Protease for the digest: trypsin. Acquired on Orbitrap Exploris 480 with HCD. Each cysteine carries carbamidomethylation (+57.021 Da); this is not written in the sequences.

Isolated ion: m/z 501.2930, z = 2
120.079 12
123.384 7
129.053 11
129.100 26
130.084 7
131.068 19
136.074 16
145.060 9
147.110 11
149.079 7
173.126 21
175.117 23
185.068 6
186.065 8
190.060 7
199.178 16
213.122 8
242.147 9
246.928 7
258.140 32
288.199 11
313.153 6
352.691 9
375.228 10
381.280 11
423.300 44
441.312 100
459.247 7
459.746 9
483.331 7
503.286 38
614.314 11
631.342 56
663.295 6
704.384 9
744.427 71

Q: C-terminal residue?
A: R (arginine).

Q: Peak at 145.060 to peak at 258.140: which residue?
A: Gap: 113.080 | Match: leucine or isoleucine (L/I) | Residue mass: 113.084

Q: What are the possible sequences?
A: SGILQQSLR (confidence 99%)

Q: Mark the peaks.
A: 145.060 -> b2, 175.117 -> y1, 258.140 -> b3, 288.199 -> y2, 375.228 -> y3, 503.286 -> y4, 614.314 -> y5-NH3, 631.342 -> y5, 744.427 -> y6

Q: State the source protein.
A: DNA-directed RNA polymerase subunit beta'' (rpoC2, P56764), residues 906 to 914.